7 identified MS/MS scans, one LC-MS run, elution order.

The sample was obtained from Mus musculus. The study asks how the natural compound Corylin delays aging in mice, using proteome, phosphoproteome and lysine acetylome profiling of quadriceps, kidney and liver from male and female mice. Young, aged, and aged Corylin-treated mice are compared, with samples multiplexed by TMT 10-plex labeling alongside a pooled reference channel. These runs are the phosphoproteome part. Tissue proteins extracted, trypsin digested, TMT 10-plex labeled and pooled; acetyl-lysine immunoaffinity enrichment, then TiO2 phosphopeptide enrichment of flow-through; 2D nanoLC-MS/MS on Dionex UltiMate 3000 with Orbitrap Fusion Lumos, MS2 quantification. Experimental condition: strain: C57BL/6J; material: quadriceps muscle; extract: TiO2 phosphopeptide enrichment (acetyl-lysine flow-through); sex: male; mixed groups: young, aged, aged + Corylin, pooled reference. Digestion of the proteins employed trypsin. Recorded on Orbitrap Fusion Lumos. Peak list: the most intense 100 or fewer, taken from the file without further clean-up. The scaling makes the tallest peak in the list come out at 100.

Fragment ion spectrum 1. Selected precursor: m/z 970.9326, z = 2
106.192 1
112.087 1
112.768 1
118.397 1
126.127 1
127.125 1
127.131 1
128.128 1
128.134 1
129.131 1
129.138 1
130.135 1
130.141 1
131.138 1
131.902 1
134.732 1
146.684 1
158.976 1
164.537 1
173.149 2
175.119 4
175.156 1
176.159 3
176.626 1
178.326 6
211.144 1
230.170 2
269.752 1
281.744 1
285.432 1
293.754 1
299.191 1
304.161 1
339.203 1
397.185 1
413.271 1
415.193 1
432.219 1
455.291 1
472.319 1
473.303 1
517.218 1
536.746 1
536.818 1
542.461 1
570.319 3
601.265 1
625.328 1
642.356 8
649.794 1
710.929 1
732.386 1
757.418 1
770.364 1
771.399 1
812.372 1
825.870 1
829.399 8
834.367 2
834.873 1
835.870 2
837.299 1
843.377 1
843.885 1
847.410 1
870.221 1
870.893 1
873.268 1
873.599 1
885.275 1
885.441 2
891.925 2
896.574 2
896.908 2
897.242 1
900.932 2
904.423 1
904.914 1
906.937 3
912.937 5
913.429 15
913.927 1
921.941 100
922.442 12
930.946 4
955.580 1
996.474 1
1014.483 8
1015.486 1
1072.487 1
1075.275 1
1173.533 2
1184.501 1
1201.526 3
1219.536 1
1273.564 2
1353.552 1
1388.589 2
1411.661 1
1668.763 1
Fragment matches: 112.087 [R-17 immonium], 126.127 [reporter ion], 127.125 [reporter ion], 127.131 [reporter ion], 128.128 [reporter ion], 128.134 [reporter ion], 129.131 [reporter ion], 129.138 [reporter ion], 130.135 [reporter ion], 130.141 [reporter ion], 131.138 [reporter ion], 175.119 [y1], 211.144 [internal-PI], 230.170 [tag ion], 304.161 [y2], 339.203 [internal-PIQ], 415.193 [y3-17], 432.219 [y3], 455.291 [b2-98], 536.746 [b8-98^2], 570.319 [b3-98], 601.265 [b9-98^2], 625.328 [y5-17], 642.356 [y5], 649.794 [b10-98^2], 770.364 [b12-98^2], 771.399 [y6], 829.399 [b6-98], 885.441 [y7], 921.941 [parent-98^2], 922.442 [parent-98^2+i], 996.474 [y8-18], 1014.483 [y8], 1015.486 [y8+i], 1072.487 [b8-98], 1201.526 [b9-98], 1273.564 [y11], 1388.589 [y12], 1411.661 [b11-98], 1668.763 [b13-98]
First choice: (+229.16)-S(+79.97)RDSGDENEPIQER
Certainty: very high
Alternative assignments: none found
Share of listed intensity explained: 68% | Order taken from the database: S1-R2, S4-D6, P10-I11

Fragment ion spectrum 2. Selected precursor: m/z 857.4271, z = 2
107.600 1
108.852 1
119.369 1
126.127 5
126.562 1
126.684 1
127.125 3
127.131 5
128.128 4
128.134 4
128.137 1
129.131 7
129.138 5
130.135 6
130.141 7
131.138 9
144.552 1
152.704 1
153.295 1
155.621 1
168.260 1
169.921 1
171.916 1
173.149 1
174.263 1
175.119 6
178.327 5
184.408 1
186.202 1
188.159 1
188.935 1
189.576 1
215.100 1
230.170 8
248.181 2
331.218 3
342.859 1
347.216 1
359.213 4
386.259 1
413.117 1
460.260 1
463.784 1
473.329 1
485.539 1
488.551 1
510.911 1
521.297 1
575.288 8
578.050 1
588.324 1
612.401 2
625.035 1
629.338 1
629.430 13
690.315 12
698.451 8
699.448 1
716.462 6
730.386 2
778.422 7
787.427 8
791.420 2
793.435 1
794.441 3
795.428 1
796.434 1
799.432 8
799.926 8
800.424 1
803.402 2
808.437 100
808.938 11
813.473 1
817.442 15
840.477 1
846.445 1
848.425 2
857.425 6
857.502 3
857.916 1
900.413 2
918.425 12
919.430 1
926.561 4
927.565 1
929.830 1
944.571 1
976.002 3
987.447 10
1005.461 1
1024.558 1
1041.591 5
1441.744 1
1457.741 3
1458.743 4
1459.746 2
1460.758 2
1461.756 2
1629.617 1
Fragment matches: 126.127 [reporter ion], 127.125 [reporter ion], 127.131 [reporter ion], 128.128 [reporter ion], 128.134 [reporter ion], 128.137 [reporter ion], 129.131 [reporter ion], 129.138 [reporter ion], 130.135 [reporter ion], 130.141 [reporter ion], 131.138 [reporter ion], 175.119 [y1], 230.170 [tag ion], 331.218 [a1], 359.213 [b1], 460.260 [b2], 463.784 [y6-98^2], 521.297 [y7-98^2], 575.288 [b3], 612.401 [y3-17], 629.338 [y9-98^2], 629.430 [y3], 690.315 [b4], 698.451 [y4-98], 699.448 [y4-98+i], 778.422 [y4-18], 803.402 [b5], 808.437 [parent-98^2], 808.938 [parent-98^2+i], 813.473 [y5-98], 848.425 [parent-18^2], 857.425 [parent^2], 900.413 [b6-18], 918.425 [b6], 919.430 [b6+i], 926.561 [y6-98], 927.565 [y6-98+i], 987.447 [b7-98], 1041.591 [y7-98]
First choice: (+229.16)-ETDDIDS(+79.97)PK(+229.16)R
Certainty: very high
Alternative assignments: none found
Share of listed intensity explained: 71% | Order taken from the database: P8-K9

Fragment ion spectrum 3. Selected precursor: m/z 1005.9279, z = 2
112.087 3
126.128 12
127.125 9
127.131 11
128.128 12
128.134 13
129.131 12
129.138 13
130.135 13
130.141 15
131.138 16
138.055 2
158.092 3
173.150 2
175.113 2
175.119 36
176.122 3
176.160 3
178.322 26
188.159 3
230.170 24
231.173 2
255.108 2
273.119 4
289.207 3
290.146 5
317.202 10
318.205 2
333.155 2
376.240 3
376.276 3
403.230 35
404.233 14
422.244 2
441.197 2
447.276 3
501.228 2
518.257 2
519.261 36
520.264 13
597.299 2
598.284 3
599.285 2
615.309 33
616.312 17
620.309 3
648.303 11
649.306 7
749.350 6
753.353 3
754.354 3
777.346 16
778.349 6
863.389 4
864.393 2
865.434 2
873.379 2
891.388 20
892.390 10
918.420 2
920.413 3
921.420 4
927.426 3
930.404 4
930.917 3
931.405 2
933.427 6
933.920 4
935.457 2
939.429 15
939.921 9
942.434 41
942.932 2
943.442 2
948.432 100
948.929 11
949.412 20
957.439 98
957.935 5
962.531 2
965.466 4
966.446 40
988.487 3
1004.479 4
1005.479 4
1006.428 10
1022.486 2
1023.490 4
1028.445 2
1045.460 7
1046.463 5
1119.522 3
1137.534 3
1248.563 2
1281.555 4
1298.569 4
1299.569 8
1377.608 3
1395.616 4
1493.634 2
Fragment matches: 112.087 [R-17 immonium], 126.128 [reporter ion], 127.125 [reporter ion], 127.131 [reporter ion], 128.128 [reporter ion], 128.134 [reporter ion], 129.131 [reporter ion], 129.138 [reporter ion], 130.135 [reporter ion], 130.141 [reporter ion], 131.138 [reporter ion], 158.092 [y1-17], 175.119 [y1], 176.122 [y1+i], 230.170 [tag ion], 231.173 [tag ion+i], 273.119 [y2-17], 289.207 [a1], 290.146 [y2], 317.202 [b1], 318.205 [b1+i], 376.240 [a2], 403.230 [y3], 404.233 [y3+i], 441.197 [internal-PDLD], 501.228 [y4-17], 518.257 [y4], 519.261 [b3], 520.264 [b3+i], 597.299 [y5-18], 598.284 [y5-17], 599.285 [y5-17+i], 615.309 [y5], 616.312 [y5+i], 620.309 [a4], 648.303 [b4], 649.306 [b4+i], 749.350 [a5], 777.346 [b5], 778.349 [b5+i], 863.389 [a6], 864.393 [a6+i], 873.379 [b6-18], 891.388 [b6], 892.390 [b6+i], 930.404 [b7-18], 931.405 [b7-18+i], 965.466 [y9-98], 1022.486 [y10-98], 1028.445 [b8-17], 1045.460 [b8], 1046.463 [b8+i], 1298.569 [b11-98], 1395.616 [b12-98]
First choice: (+229.16)-SSDEENGPPSS(+79.97)PDLDR
Certainty: high
Alternative assignments: (+229.16)-SSDEENGPPS(+79.97)SPDLDR (very low)
Share of listed intensity explained: 51% | Order taken from the database: S2-D3, G7-P8, P9-S11

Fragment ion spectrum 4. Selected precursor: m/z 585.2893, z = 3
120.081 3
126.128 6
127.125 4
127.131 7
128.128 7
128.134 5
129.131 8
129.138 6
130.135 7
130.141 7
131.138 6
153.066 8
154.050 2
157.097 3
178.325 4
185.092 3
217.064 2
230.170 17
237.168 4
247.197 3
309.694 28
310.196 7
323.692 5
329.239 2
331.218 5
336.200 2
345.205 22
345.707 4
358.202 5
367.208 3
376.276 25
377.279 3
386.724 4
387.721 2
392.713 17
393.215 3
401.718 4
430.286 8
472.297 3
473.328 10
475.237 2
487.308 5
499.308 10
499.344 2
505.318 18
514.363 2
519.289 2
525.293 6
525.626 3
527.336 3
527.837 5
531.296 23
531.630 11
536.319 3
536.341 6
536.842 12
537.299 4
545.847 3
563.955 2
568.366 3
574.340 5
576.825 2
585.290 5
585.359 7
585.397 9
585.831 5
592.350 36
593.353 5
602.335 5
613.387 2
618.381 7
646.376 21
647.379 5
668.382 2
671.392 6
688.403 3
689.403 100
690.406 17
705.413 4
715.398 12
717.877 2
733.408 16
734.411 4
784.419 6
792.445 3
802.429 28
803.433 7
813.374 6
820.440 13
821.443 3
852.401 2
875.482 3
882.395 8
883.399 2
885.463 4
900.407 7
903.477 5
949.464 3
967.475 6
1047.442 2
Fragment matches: 120.081 [F immonium], 126.128 [reporter ion], 127.125 [reporter ion], 127.131 [reporter ion], 128.128 [reporter ion], 128.134 [reporter ion], 129.131 [reporter ion], 129.138 [reporter ion], 130.135 [reporter ion], 130.141 [reporter ion], 131.138 [reporter ion], 157.097 [internal-PS-28], 185.092 [internal-PS], 230.170 [tag ion], 331.218 [b1], 336.200 [y4-18^2], 345.205 [y4^2], 345.707 [y4^2+i], 376.276 [y1], 377.279 [y1+i], 430.286 [b2], 487.308 [y2-18], 499.308 [b3-98], 505.318 [y2], 563.955 [parent-64^3], 574.340 [y3-18], 585.290 [parent^3], 592.350 [y3], 593.353 [y3+i], 646.376 [b4-98], 647.379 [b4-98+i], 671.392 [y4-18], 689.403 [y4], 690.406 [y4+i], 733.408 [b5-98], 734.411 [b5-98+i], 813.374 [b5-18], 820.440 [b6-98], 821.443 [b6-98+i], 900.407 [b6-18], 967.475 [b7-98], 1047.442 [b7-18]
First choice: (+229.16)-TVS(+79.97)FSSM(+15.99)PSEK(+229.16)
Certainty: very high
Alternative assignments: none found
Share of listed intensity explained: 57% | Order taken from the database: S3-M7

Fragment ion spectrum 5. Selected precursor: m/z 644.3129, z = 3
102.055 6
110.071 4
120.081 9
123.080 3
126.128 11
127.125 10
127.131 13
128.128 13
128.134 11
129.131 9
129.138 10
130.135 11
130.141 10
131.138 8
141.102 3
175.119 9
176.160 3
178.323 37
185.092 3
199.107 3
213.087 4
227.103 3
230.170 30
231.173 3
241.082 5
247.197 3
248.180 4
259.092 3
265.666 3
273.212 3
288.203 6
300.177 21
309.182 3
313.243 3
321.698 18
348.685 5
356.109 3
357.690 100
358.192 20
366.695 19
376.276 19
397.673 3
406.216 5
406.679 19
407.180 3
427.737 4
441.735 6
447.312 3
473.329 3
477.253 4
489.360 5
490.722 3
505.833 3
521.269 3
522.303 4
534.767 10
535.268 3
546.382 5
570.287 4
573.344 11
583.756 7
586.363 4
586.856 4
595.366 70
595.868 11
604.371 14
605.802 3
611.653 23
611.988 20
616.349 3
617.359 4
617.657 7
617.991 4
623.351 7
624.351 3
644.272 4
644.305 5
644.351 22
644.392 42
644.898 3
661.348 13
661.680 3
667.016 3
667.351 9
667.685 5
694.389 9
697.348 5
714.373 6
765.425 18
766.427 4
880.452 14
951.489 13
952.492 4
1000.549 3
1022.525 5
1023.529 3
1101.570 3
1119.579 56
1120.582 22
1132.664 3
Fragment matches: 120.081 [F immonium], 126.128 [reporter ion], 127.125 [reporter ion], 127.131 [reporter ion], 128.128 [reporter ion], 128.134 [reporter ion], 129.131 [reporter ion], 129.138 [reporter ion], 130.135 [reporter ion], 130.141 [reporter ion], 131.138 [reporter ion], 175.119 [y1], 185.092 [internal-DP-28], 213.087 [internal-DP], 230.170 [tag ion], 231.173 [tag ion+i], 265.666 [b3^2], 288.203 [y2], 300.177 [b4-98^2], 357.690 [b5-98^2], 358.192 [b5-98^2+i], 397.673 [b5-18^2], 406.216 [b6-98^2], 406.679 [b5^2], 407.180 [b5^2+i], 441.735 [b7-98^2], 477.253 [b8-98^2], 490.722 [b7^2], 522.303 [y4], 534.767 [b9-98^2], 535.268 [b9-98^2+i], 570.287 [b10-98^2], 583.756 [b9^2], 605.802 [b11-98^2], 611.653 [parent-98^3], 611.988 [parent-98^3+i], 623.351 [y5], 624.351 [y5+i], 694.389 [y6], 714.373 [b5-98], 765.425 [y7], 766.427 [y7+i], 880.452 [y8], 951.489 [y9], 952.492 [y9+i], 1022.525 [y10], 1023.529 [y10+i], 1101.570 [y11-18], 1119.579 [y11], 1120.582 [y11+i]
First choice: (+229.16)-RSGS(+79.97)DPAADAATSFLR
Certainty: high
Alternative assignments: none found
Share of listed intensity explained: 58% | Order taken from the database: R1-G3, S4-D5, S13-F14

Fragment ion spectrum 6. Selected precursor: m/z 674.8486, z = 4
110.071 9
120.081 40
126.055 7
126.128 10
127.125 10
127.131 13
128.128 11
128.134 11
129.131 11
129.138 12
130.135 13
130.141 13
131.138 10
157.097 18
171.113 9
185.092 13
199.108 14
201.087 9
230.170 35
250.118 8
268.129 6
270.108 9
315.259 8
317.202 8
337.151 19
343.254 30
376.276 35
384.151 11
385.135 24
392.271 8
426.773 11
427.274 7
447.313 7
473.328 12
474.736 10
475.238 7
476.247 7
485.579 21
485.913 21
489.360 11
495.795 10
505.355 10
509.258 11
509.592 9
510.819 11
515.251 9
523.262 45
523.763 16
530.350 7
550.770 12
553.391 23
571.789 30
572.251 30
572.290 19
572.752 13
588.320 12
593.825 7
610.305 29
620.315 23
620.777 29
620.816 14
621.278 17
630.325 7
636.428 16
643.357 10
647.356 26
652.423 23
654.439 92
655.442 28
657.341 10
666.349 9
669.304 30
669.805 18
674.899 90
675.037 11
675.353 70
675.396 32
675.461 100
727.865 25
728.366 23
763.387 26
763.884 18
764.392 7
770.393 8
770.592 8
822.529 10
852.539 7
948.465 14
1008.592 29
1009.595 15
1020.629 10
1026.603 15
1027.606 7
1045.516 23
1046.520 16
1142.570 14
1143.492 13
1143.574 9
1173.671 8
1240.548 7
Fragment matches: 110.071 [H immonium], 120.081 [F immonium], 126.128 [reporter ion], 127.125 [reporter ion], 127.131 [reporter ion], 128.128 [reporter ion], 128.134 [reporter ion], 129.131 [reporter ion], 129.138 [reporter ion], 130.135 [reporter ion], 130.141 [reporter ion], 131.138 [reporter ion], 157.097 [internal-SP-28], 171.113 [internal-TP-28], 185.092 [internal-SP], 199.108 [internal-TP], 230.170 [tag ion], 315.259 [a1], 343.254 [b1], 474.736 [y9-98^2], 475.238 [y9-98^2+i], 523.262 [y10-98^2], 523.763 [y10-98^2+i], 553.391 [b3], 571.789 [y11-98^2], 572.251 [y10^2], 572.290 [y11-98^2+i], 572.752 [y10^2+i], 610.305 [y5], 620.315 [y12-98^2], 620.777 [y11^2], 620.816 [y12-98^2+i], 621.278 [y11^2+i], 636.428 [b4-18], 654.439 [b4], 655.442 [b4+i], 669.304 [y12^2], 669.805 [y12^2+i], 852.539 [b6], 948.465 [y9-98], 1008.592 [b8-18], 1009.595 [b8-18+i], 1026.603 [b8], 1027.606 [b8+i], 1045.516 [y10-98], 1046.520 [y10-98+i], 1142.570 [y11-98], 1143.492 [y10], 1143.574 [y11-98+i], 1173.671 [b9], 1240.548 [y11]
First choice: (+229.16)-IPITPTSSFVSPPPPTAS(+79.97)PHSNR
Certainty: high
Alternative assignments: (+229.16)-IPITPTSSFVSPPPPT(+79.97)ASPHSNR (very low)
Share of listed intensity explained: 53% | Order taken from the database: P2-I3, P5-T6, V10-S11, P14-S18, P19-R23

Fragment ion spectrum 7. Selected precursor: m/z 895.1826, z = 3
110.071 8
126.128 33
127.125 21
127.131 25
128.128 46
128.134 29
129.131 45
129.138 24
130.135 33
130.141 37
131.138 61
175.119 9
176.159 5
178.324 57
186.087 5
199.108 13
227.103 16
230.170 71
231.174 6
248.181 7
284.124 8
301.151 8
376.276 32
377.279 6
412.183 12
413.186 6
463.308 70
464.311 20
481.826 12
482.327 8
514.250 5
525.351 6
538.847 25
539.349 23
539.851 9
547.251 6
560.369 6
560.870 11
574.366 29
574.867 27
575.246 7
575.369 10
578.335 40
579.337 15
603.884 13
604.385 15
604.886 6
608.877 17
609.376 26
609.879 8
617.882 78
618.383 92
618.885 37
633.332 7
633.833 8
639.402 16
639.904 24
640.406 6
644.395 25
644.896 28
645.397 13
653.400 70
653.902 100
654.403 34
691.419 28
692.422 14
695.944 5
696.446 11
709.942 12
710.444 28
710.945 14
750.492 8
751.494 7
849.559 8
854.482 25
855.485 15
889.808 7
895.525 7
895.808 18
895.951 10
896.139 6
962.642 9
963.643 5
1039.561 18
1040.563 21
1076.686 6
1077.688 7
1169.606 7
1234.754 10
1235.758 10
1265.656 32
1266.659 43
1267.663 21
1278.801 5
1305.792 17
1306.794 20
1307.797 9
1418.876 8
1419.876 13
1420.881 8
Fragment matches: 126.128 [reporter ion], 127.125 [reporter ion], 127.131 [reporter ion], 128.128 [reporter ion], 128.134 [reporter ion], 129.131 [reporter ion], 129.138 [reporter ion], 130.135 [reporter ion], 130.141 [reporter ion], 131.138 [reporter ion], 186.087 [internal-NA], 199.108 [internal-PE-28], 227.103 [internal-PE], 230.170 [tag ion], 231.174 [tag ion+i], 284.124 [internal-PEG], 376.276 [y1], 377.279 [y1+i], 412.183 [internal-PEGQ], 413.186 [internal-PEGQ+i], 463.308 [y2], 464.311 [y2+i], 481.826 [b4^2], 482.327 [b4^2+i], 538.847 [b5^2], 539.349 [b5^2+i], 539.851 [b5^2+2i], 574.366 [b6^2], 574.867 [b6^2+i], 575.246 [internal-PEGQY], 575.369 [b6^2+2i], 578.335 [y3], 579.337 [y3+i], 608.877 [b7-18^2], 617.882 [b7^2], 618.383 [b7^2+i], 618.885 [b7^2+2i], 633.332 [y9^2], 633.833 [y9^2+i], 644.395 [b8-18^2], 644.896 [b8-18^2+i], 645.397 [b8-18^2+2i], 653.400 [b8^2], 653.902 [b8^2+i], 654.403 [b8^2+2i], 691.419 [y4], 692.422 [y4+i], 709.942 [b9^2], 750.492 [b2], 751.494 [b2+i], 849.559 [b3], 854.482 [y5], 855.485 [y5+i], 962.642 [b4], 963.643 [b4+i], 1039.561 [y7], 1040.563 [y7+i], 1076.686 [b5], 1077.688 [b5+i], 1234.754 [b7], 1235.758 [b7+i], 1265.656 [y9], 1266.659 [y9+i], 1267.663 [y9+2i], 1305.792 [b8], 1306.794 [b8+i], 1307.797 [b8+2i], 1418.876 [b9], 1419.876 [b9+i], 1420.881 [b9+2i]
First choice: (+229.16)-YK(+229.16)VLNASAIPEGQYIDSK(+229.16)
Certainty: very high
Alternative assignments: none found
Share of listed intensity explained: 83% | Order taken from the database: Y1-K2, P10-E11, G12-Q13